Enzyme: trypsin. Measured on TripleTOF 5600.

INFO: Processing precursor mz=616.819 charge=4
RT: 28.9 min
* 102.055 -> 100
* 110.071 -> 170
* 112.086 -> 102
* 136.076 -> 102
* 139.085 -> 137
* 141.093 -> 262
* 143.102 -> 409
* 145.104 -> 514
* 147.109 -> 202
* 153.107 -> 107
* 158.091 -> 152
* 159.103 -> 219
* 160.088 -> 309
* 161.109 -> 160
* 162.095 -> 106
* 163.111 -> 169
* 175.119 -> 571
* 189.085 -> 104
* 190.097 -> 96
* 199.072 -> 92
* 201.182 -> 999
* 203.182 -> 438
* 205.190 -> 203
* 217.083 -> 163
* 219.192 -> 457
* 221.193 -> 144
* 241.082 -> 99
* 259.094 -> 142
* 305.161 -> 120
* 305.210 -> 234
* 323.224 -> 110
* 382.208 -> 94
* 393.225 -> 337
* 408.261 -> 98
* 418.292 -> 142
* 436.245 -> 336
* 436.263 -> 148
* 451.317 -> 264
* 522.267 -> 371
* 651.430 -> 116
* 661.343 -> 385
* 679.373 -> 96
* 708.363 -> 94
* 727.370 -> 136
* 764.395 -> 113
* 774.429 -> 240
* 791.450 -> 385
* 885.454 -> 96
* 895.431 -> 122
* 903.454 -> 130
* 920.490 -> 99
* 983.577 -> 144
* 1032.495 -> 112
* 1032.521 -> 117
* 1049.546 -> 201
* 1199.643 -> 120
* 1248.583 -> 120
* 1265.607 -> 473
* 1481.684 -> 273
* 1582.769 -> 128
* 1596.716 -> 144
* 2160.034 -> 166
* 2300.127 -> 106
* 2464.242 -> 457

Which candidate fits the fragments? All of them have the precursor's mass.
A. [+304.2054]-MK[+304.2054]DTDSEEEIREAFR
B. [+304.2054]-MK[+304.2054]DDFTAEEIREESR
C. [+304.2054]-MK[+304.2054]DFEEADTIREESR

A; [+304.2054]-MK[+304.2054]DTDSEEEIREAFR. The matched b and y ions number 13 for A, 5 for B and 5 for C.

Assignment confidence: very high, 99%
Peak identities:
y(1)	175.119
y(3)	393.225
y(4)	522.267
y(6)	791.450
y(7)	920.490
y(8)	1049.546
y(10)	1265.607
y(12)	1481.684
y(13)	1596.716
b(1)	436.245
b(3)	983.577
b(5)	1199.643
b(7)^2	708.363
y(1)-17	158.091
y(2)-17	305.161
y(5)-17	661.343
y(6)-17	774.429
y(7)-17	903.454
y(8)-17	1032.521
y(10)-17	1248.583
b(10)-17^2	885.454
a(1)	408.261
precursor	2464.242
Imm-E	102.055
Imm-R-17	112.086
whole tag	305.210